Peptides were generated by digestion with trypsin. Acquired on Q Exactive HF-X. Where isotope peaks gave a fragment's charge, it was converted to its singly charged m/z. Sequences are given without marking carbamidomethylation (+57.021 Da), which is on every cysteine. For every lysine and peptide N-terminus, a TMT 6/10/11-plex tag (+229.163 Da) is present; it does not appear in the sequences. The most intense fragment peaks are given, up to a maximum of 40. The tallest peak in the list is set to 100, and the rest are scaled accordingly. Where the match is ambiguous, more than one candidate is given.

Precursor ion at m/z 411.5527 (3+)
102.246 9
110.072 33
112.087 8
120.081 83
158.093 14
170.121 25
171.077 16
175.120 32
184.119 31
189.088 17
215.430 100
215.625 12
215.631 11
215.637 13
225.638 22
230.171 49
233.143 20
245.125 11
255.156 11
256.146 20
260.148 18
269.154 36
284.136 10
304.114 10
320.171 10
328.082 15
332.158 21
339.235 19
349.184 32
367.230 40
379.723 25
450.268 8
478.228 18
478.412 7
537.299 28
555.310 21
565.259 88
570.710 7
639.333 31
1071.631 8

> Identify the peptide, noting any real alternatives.
HTSISESSR (high, 99%)

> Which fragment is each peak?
{"y1": 175.12, "y3": 349.18, "y4": 478.23, "y5": 565.26, "b1": 367.23, "b1++": 184.12, "b3": 555.31, "y1-NH3": 158.09, "y2-NH3": 245.13, "y3-NH3": 332.16, "b2-H2O": 450.27, "b2-H2O++": 225.64, "b3-H2O": 537.30, "b3-H2O++": 269.15, "a1": 339.24, "TS-H2O internal": 171.08, "TS internal": 189.09, "SES internal": 304.11, "imm(H)": 110.07, "imm(R-NH3)": 112.09, "tag ion": 230.17}